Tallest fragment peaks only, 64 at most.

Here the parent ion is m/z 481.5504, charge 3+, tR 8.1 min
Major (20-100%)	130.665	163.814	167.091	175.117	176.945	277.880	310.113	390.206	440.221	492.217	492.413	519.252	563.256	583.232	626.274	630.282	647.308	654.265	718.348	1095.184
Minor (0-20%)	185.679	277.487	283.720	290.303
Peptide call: [+57.0215]-HDLC[+57.0215]AAAQENTR, 50%; H[+57.0215]DLC[+57.0215]AAAQENTR, 20%
The doubt is over which residue is modified.
Labelled peaks (top candidate): 175.117 is y1+; 390.206 is y3+; 519.252 is y4+; 647.308 is y5+; 718.348 is y6+; 310.113 is b2+; 583.232 is b4+; 654.265 is b5+; 630.282 is y5-NH3+; 167.091 is a1+; 626.274 is a5+

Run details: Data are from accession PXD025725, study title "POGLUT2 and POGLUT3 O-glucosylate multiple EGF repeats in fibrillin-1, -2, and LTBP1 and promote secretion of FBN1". Organism(s): Homo sapiens. Purified proteins reduced (TCEP/urea), alkylated with iodoacetamide, trypsin digested, ZipTip C18 desalted; nano-LC on EasySpray PepMap C18, 30 min gradient, Q Exactive positive mode, top-10 HCD DDA. Sample details: strain: HEK293T; material: recombinant protein purified from conditioned medium; genotype: wild type; protein: LTBP1. Digestion: trypsin. The instrument was Q Exactive, and the fragmentation method was HCD.